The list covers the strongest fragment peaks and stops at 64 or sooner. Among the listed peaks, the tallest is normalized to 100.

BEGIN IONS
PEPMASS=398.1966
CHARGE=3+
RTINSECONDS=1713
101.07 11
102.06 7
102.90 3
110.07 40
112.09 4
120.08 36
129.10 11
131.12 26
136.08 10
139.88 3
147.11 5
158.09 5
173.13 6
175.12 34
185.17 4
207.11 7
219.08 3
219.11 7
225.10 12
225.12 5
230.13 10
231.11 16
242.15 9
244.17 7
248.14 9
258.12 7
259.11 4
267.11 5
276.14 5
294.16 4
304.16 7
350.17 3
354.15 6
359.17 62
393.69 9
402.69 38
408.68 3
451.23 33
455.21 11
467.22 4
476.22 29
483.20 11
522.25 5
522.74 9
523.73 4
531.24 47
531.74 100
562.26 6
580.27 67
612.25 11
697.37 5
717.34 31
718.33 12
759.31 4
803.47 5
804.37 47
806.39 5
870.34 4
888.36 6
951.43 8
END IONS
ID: IQFSHEFER (99%)
Molecular formula: C54H77N15O16
Theoretical neutral mass: 1191.5673 Da
Explained intensity: 73%
Bonds covered: 7 of 8
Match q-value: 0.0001
Protein match: Intermembrane lipid transfer protein VPS13 (VPS13, Q07878)
Residues: 1699-1707
Species: Saccharomyces cerevisiae
Residues whose order the peaks leave open: I1-Q2
Assignments:
ion	m/z
y1+	175.12
y2+	304.16
y3+	451.23
y4+	580.27
y5+	717.34
y5++	359.17
y6+	804.37
y6++	402.69
y7+	951.43
y7++	476.22
b2+	242.15
y1-NH3+	158.09
y4-H2O+	562.26
y5-H2O++	350.17
y6-H2O++	393.69
y7-H2O++	467.22
y8-H2O++	531.24
y8-NH3++	531.74
b2-NH3+	225.12
int. SH	225.10
int. QF-CO	248.14
int. QF	276.14
Q immonium	101.07
E immonium	102.06
H immonium	110.07
R-NH3 immonium	112.09
F immonium	120.08

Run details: Biological source: Saccharomyces cerevisiae. Sample conditions: material: mitochondria; method: Orbitrap Exploris 480, DDA positive mode. Cleavage enzyme: trypsin.